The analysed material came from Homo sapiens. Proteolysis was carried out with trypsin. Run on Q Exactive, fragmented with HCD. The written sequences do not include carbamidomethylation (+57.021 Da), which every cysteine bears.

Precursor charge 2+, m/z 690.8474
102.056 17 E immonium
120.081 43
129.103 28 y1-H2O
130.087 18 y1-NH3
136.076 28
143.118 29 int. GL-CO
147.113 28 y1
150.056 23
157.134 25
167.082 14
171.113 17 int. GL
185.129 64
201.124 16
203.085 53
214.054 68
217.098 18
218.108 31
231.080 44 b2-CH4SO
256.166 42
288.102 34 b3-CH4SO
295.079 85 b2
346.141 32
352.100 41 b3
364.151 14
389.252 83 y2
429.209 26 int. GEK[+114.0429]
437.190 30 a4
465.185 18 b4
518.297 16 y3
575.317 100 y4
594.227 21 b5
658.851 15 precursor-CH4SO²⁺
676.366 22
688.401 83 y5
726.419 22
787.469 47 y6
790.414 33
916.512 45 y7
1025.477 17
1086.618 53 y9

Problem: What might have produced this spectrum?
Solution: M[+15.9949]M[+15.9949]GLEVLGEK[+114.0429]K, probability 99%

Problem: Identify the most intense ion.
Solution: The ion y4 gives the peak at m/z 575.317; it corresponds to the last 4 residues (GEKK), charge 1+.

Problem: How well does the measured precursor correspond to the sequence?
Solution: Expected m/z 690.8467; deviation +1.0 ppm.